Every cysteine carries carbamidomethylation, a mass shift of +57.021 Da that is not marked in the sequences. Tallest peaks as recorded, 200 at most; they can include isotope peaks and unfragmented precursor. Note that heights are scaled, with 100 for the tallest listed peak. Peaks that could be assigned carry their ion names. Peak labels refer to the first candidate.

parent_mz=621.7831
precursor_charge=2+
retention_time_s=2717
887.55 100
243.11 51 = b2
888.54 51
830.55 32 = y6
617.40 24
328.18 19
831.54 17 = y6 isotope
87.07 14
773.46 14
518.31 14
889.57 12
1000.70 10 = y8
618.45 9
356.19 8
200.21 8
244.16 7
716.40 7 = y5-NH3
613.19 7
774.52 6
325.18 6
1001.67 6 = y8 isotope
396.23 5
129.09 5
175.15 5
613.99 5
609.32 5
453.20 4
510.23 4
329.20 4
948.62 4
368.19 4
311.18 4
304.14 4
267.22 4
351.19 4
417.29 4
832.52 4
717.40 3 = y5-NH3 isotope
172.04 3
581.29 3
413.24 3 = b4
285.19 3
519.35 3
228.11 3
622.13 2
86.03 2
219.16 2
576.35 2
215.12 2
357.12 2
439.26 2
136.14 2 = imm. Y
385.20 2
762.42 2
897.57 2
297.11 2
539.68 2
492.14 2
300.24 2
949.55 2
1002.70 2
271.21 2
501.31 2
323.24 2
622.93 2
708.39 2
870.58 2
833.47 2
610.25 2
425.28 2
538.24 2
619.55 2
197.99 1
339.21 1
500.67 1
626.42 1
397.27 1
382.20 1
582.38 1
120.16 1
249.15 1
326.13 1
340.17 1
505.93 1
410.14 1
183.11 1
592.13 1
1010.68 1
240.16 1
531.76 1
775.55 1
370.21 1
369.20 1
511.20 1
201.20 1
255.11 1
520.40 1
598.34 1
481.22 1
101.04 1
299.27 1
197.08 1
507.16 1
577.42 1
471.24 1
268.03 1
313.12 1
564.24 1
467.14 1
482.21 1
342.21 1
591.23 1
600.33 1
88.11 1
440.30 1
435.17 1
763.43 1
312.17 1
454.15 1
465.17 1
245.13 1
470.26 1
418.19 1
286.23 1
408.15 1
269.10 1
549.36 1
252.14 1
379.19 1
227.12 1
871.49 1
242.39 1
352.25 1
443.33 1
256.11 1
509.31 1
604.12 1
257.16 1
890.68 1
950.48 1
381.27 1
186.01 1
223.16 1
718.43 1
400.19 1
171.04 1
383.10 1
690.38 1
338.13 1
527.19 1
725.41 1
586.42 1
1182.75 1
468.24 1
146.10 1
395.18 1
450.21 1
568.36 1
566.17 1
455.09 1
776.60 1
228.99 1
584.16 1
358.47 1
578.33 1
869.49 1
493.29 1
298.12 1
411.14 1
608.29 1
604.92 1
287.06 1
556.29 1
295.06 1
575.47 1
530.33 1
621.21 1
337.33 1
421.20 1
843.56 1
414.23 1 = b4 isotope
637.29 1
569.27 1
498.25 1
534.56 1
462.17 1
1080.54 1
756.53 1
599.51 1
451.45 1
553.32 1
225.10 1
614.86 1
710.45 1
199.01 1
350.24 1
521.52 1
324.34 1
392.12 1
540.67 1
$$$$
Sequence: KNGLPCYNNY, probability 85%; alternatively other, probability 15%
Mods: only the fixed ones; Molecular formula: C54H79N15O17S; Precursor mass error: +1.4 ppm; Explained intensity: 20%; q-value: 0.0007; From protein: Isoform Vint of Versican core protein (VCAN, P13611-5); Organism: Homo sapiens; Order not shown by the fragments: K1-N2, G3-L4, P5-Y10

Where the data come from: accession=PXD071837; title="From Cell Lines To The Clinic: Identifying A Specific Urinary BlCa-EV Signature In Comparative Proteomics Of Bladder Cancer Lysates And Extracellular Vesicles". Organism: Homo sapiens. Protein cleavage by trypsin. Precursors were fragmented using HCD; instrument: Orbitrap Eclipse. Fragment tolerance: 0.5 m/z.